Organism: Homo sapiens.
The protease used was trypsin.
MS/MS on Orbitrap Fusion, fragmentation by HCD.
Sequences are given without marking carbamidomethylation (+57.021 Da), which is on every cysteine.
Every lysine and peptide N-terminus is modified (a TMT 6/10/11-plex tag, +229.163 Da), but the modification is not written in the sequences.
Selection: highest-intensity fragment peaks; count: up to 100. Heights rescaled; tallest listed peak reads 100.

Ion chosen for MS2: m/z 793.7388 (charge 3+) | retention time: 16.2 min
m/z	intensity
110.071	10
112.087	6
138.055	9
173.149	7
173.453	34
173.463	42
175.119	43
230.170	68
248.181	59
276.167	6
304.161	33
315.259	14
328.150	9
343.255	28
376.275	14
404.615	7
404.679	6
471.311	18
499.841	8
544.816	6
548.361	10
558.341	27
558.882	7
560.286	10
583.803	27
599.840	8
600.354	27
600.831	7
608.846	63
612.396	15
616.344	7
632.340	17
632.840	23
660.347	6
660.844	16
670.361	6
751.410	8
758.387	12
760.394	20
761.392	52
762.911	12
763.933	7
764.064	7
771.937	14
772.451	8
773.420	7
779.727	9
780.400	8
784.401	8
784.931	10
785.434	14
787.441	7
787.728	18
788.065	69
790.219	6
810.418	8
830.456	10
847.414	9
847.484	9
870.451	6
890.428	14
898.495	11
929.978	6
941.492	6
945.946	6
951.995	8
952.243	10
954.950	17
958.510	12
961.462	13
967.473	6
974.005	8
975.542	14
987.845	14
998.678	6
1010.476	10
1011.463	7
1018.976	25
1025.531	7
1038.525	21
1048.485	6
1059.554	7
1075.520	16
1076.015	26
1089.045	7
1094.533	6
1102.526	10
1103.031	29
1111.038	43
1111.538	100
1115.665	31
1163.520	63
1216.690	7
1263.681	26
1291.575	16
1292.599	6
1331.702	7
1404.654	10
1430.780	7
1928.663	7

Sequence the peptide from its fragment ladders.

Precursor: m/z 793.7388; charge: 3+; neutral mass: 2378.195 Da.

Starting from water plus a proton (19.018), the y series reads from the C-terminus:
y1 175.119: +156.101 = R
y2 304.161: +129.042 = E
y 847.484: +543.323 = possibly K(+229.16) + W
y 975.542: +128.058 = Q
y 1216.690: +241.148 = possibly L/I + Q
y 1331.702: +115.012 = D
What remains between the final y ion and the whole peptide (MH+)? 1047.50 = a gap, not read here

b-ion series, N-terminus onward, starting at 1.007 (a proton):
b1 343.255: +342.248 = L/I with the terminal +229.16
b2 471.311: +128.056 = Q
b3 600.354: +129.043 = E
b5 847.414: +247.060 = possibly C(+57.02) + S
b6 961.462: +114.048 = N
b7 1048.485: +87.023 = S
b8 1163.520: +115.035 = D
b9 1291.575: +128.055 = Q
b10 1404.654: +113.079 = L/I

That gives LQE<gap 247.060>NSDQLQ<gap 543.323>ER; these steps do not settle the rest. L = Leu or Ile.

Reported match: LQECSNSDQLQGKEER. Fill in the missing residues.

Gap 247.060 -> C(cam)S (247.063)
Gap 543.323 -> GK(tmt)E (543.322)
The whole peptide comes to 2378.190 Da, against 2378.195 measured.

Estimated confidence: 0.99
Explained peaks: 112.09 imm R-NH3, 175.12 y_1, 230.17 intact tag, 304.16 y_2, 315.26 a_1, 343.26 b_1, 471.31 b_2, 544.82 y_7^2+, 599.84 y_8-H2O^2+, 600.35 b_3, 608.85 y_8^2+, 758.39 y_11-NH3^2+, 772.45 y_4-H2O, 787.73 parent-H2O^3+, 788.07 parent-NH3^3+, 810.42 y_12^2+, 830.46 y_5-NH3, 847.41 b_5, 847.48 y_5, 890.43 y_13^2+, 945.95 y_14-H2O^2+, 954.95 y_14^2+, 958.51 y_6-NH3, 961.46 b_6, 974.01 b_13^2+, 975.54 y_6, 1018.98 y_15^2+, 1038.53 b_14^2+, 1048.49 b_7, 1094.53 b_15-NH3^2+, 1163.52 b_8, 1216.69 y_8, 1291.58 b_9, 1331.70 y_9, 1404.65 b_10